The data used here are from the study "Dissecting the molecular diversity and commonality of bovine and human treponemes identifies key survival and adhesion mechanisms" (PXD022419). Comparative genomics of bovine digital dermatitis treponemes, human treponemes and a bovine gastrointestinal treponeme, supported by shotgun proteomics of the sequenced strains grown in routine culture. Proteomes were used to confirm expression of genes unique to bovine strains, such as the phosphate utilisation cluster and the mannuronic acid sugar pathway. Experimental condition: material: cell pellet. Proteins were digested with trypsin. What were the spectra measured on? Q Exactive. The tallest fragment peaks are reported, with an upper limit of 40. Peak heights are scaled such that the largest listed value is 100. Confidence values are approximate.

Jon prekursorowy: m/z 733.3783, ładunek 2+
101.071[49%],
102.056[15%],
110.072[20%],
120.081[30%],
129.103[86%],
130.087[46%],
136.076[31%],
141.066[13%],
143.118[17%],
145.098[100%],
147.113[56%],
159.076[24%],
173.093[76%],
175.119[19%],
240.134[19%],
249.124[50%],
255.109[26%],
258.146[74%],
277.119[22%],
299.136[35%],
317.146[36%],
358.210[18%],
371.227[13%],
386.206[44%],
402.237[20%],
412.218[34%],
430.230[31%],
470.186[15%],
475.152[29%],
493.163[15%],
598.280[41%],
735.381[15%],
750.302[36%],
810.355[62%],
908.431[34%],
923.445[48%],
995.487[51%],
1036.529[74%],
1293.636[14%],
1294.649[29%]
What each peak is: immonium Q at 101.071; immonium E at 102.056; y(1)-H2O at 129.103; y(1)-NH3 at 130.087; int AS-H2O at 141.066; a(2) at 145.098; y(1) at 147.113; int AS at 159.076; b(2) at 173.093; y(2)-H2O at 258.146; b(4)-H2O at 299.136; b(4) at 317.146; int SGII at 371.227; y(3)-H2O at 386.206; a(5) at 402.237; b(5)-H2O at 412.218; b(5) at 430.230; y(7) at 810.355; y(8) at 923.445; y(9) at 1036.529
Sequences that fit:
  TASGIIIPDTAQEK plus a sodium ion in place of a proton (+21.982 Da), site not determined (40%)